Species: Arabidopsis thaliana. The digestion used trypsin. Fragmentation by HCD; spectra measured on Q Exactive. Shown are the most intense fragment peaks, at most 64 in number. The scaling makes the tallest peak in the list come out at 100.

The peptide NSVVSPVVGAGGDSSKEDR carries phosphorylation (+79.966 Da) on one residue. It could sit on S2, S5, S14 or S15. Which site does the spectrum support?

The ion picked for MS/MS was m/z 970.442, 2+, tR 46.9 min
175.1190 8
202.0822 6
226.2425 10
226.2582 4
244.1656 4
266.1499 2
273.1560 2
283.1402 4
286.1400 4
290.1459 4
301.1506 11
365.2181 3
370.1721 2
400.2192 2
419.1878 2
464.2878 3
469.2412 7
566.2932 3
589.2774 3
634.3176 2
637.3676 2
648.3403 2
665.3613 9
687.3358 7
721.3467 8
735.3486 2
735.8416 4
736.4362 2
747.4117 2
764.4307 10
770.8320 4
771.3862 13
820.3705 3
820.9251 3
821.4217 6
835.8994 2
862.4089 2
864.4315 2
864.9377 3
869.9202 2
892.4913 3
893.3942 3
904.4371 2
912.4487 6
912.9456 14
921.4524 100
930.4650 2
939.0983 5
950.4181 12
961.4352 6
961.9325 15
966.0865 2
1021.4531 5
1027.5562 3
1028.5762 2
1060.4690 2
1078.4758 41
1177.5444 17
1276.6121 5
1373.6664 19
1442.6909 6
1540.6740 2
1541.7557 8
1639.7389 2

The modification must be on S5, not on S2, to fit b2+ at 202.0822, b3+ at 301.1506 and y15++ at 770.8320. y11+ at 1078.4758, y12+ at 1177.5444 and y14+ at 1373.6664 will fit S5 but will not fit S14. ion(s): y11+ at 1078.4758, y12+ at 1177.5444 and y14+ at 1373.6664 | fits: S5 | does not fit: S15. site: S5 | peptide: NSVVS[Phospho]PVVGAGGDSSKEDR.

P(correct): 0.99
Fragment assignments: precursor-H3PO4++ at 921.4524, y11+ at 1078.4758, y14+ at 1373.6664, y12+ at 1177.5444, precursor-NH3++ at 961.9325, y16-H3PO4++ at 771.3862, y9+ at 950.4181, b3+ at 301.1506, b8-H3PO4+ at 764.4307, b7-H3PO4+ at 665.3613, y6+ at 721.3467, y1+ at 175.1190, y16-H3PO4+ at 1541.7557, b5-H3PO4+ at 469.2412, y14++ at 687.3358, precursor-H2O++ at 961.4352, y15-H3PO4+ at 1442.6909, b2+ at 202.0822, y10+ at 1021.4531, y13+ at 1276.6121, b3-H2O+ at 283.1402, y15++ at 770.8320, y2+ at 290.1459, y18-H3PO4++ isotope at 864.9377, y16++ at 820.3705, y12++ at 589.2774, b10-H3PO4+ at 892.4913, y8+ at 893.3942, b6-H3PO4+ at 566.2932, b4+ at 400.2192, y15+ at 1540.6740, y3+ at 419.1878, b8+ at 862.4089, a3+ at 273.1560, y18-H3PO4++ at 864.4315, y5+ at 634.3176, y11-H2O+ at 1060.4690, y16+ at 1639.7389